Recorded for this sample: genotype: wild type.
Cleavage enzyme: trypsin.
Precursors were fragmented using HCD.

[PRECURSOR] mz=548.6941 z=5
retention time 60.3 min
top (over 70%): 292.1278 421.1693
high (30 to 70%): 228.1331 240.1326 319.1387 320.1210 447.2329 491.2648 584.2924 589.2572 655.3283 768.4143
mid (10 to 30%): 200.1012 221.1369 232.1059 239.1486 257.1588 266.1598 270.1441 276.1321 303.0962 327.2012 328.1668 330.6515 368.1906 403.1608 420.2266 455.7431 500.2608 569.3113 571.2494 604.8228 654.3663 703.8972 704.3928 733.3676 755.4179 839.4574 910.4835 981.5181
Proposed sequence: [Carbamidomethyl]-DFTPAAQAAFQKVVAGVAAALAHKYH
Reliability: 75%
Runners-up: none in contention
Ion assignments:
200.1012 int AQ
228.1331 int VAG
240.1326 int PAA
257.1588 int QK
266.1598 int HK
270.1441 int TPA
276.1321 int FQ
292.1278 a2
319.1387 y2
320.1210 b2
327.2012 int VVAG
328.1668 y5(2+)
368.1906 int PAAQ
403.1608 b3-18
420.2266 y7(2+)
421.1693 b3
447.2329 y3
455.7431 y8(2+)
491.2648 y9(2+)
500.2608 int AHKY
569.3113 y11(2+)
571.2494 b5-18
584.2924 y4
589.2572 b5
604.8228 y12(2+)
654.3663 y13(2+)
655.3283 y5
703.8972 y14(2+)
704.3928 y14(2+) M+1
768.4143 y6
839.4574 y7
910.4835 y8
981.5181 y9